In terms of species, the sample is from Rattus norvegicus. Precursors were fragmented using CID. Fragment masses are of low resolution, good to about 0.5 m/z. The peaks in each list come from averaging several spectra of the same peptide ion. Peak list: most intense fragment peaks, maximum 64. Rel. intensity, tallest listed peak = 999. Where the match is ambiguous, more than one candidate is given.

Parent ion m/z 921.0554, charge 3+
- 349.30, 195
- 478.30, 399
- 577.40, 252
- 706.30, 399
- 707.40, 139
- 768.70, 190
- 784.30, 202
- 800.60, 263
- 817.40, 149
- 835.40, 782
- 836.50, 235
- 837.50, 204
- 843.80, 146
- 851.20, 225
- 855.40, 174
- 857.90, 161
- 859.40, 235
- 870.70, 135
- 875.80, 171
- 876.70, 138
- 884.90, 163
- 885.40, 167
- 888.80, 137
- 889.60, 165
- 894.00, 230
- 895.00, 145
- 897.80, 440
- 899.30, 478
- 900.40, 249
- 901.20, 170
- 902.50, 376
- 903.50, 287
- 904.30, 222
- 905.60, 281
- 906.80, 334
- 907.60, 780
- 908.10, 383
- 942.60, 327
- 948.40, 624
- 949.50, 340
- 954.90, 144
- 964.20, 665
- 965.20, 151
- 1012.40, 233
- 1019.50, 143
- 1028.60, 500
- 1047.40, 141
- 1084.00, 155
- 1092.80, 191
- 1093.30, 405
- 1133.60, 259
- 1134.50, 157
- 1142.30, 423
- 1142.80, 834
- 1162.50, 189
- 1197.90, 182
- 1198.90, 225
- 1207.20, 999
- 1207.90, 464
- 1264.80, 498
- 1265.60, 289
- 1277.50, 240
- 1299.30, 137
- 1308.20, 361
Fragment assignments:
ion	m/z
b21++	1207.20
b20++	1142.80
y7	835.40
b16++	907.60
b17++	964.20
y8	948.40
b18++	1028.60
b22++	1264.80
b8	899.30
b19++	1093.30
y6	706.30
y4	478.30
b23++	1308.20
y8 13C	949.50
b14++	800.60
b20-H2O++	1133.60
y5	577.40
b8 13C	900.40
y11	1277.50
y7 13C	836.50
b9	1012.40
b7	784.30
y3	349.30
y10	1162.50
b15++	857.90
b19-H2O++	1084.00
b17-H2O++	954.90
b18-H2O++	1019.50
y9	1047.40
y6 13C	707.40
Rank 1: GHDDDMIDIEDDLDDVIEEVEDSK, confident
Mods: none; Molecular formula: C112H173N27O52S; Share of listed intensity explained: 59%; Backbone bonds with an ion: 14 of 23; Species: Rattus norvegicus; Residues the ladder does not order: G1-I7, E10-L13